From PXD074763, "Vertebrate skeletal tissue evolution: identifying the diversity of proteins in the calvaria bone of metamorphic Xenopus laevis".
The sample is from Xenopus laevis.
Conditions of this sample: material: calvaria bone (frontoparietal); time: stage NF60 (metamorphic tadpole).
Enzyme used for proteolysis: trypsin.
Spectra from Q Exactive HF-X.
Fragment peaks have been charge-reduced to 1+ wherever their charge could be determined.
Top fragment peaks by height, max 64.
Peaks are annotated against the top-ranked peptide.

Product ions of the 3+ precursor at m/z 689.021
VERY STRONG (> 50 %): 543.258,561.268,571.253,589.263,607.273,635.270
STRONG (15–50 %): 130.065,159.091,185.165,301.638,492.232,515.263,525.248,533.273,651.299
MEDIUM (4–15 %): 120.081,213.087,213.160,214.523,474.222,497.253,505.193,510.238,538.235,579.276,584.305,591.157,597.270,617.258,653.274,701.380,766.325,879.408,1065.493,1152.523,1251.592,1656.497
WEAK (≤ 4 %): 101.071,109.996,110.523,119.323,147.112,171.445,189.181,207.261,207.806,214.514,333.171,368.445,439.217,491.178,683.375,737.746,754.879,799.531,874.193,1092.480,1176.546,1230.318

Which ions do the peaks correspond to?
147.112 y1 +K
439.217 y3 +YE
651.299 y5 +PD
766.325 y6 +D
879.408 y7 +I
1065.493 y8 +W
1152.523 y9 +S
1251.592 y10 +V
213.160 b2 +VI
701.380 b7
584.305 b6-H2O
683.375 b7-H2O
185.165 a2
101.071 imm. Q
159.091 imm. W

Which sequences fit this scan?
1. VISSQSVLVSWIDPDYEK, probability 0.99

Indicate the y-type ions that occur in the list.
y1, y3, y5, y6, y7, y8, y9 and y10.